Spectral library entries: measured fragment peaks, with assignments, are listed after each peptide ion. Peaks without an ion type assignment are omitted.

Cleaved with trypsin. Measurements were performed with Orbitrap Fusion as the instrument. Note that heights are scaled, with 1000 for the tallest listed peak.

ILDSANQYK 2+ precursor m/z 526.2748
129.102;70 y(1)-H2O
130.086;27 y(1)-NH3
136.075;51 imm Y
147.112;67 y(1)
199.180;714 a(2)
203.066;17 internal DS
227.175;217 b(2)
229.118;23 internal LD
310.176;38 y(2)
342.202;49 b(3)
421.209;20 y(3)-NH3
438.236;23 y(3)
469.735;17 y(8)++
552.277;56 y(4)
623.315;61 y(5)
710.346;239 y(6)
807.365;39 y(7)-H2O
808.353;63 y(7)-NH3
825.372;1000 y(7)
938.455;238 y(8)
Reliability: confident

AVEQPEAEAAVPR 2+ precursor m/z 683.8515
143.117;136 a(2)
171.112;154 b(2)
175.118;15 y(1)
227.102;23 internal PE
240.097;168 internal EQ-H2O
258.108;153 internal EQ
272.171;137 y(2)
298.138;15 internal PEA
300.155;102 b(3)
357.176;16 internal VEQ
371.240;47 y(3)
427.184;15 internal PEAE
428.214;56 b(4)
442.277;39 y(4)
461.243;15 y(9)-H2O++
470.248;204 y(9)++
513.314;87 y(5)
590.287;36 y(11)-NH3++
642.357;62 y(6)
713.394;98 y(7)
842.435;53 y(8)
939.488;1000 y(9)
1050.517;32 y(10)-NH3
1067.547;49 y(10)
1196.588;37 y(11)
Reliability: confident

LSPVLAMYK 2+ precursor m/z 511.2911
129.102;38 y(1)-H2O
130.086;17 y(1)-NH3
136.075;19 imm Y
147.113;45 y(1)
169.133;240 internal PV-CO
173.128;211 a(2)
197.128;165 internal PV
201.123;161 b(2)
284.160;13 internal SPV
310.176;54 y(2)
310.213;45 internal PVL
316.169;17 internal LAM
381.250;64 internal PVLA
411.234;1000 y(7)++
441.217;53 y(3)
454.750;38 y(8)++
479.234;10 internal LAMY
502.285;11 parent-H2O++
625.338;427 y(5)
675.354;30 internal PVLAMY
724.406;166 y(6)
821.458;372 y(7)
908.489;46 y(8)
Reliability: confident

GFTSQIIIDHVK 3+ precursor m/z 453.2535
120.081;695 imm F
129.102;47 y(1)-H2O
147.112;62 y(1)
161.092;78 internal TS-CO
177.102;1000 a(2)
189.087;65 internal TS
205.097;160 b(2)
216.098;170 internal SQ
237.135;77 internal HV
246.181;65 y(2)
253.093;62 internal DH
299.135;86 internal TSQ-H2O
317.146;114 internal TSQ
352.162;74 internal DHV
366.177;173 internal IDH
383.240;227 y(3)
430.229;94 internal TSQI
465.246;122 internal IDHV
474.288;131 y(8)-H2O++
474.782;140 y(8)-NH3++
479.261;58 internal IIDH
498.267;293 y(4)
503.225;137 b(5)-H2O
526.809;66 y(9)++
577.331;77 y(10)++
593.341;96 y(5)-H2O
611.351;750 y(5)
616.309;269 b(6)-H2O
724.434;653 y(6)
837.517;385 y(7)
948.549;52 y(8)-NH3
965.575;70 y(8)
Reliability: confident

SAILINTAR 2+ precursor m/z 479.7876
131.081;181 a(2)
159.076;200 b(2)
175.119;110 y(1)
199.180;236 internal IL-CO
227.175;158 internal IL
246.156;35 y(2)
272.160;472 b(3)
347.204;54 y(3)
385.245;103 b(4)
400.753;34 y(7)++
444.221;47 y(4)-NH3
461.247;477 y(4)
557.303;43 y(5)-NH3
574.331;1000 y(5)
670.388;40 y(6)-NH3
687.414;990 y(6)
800.498;232 y(7)
Reliability: confident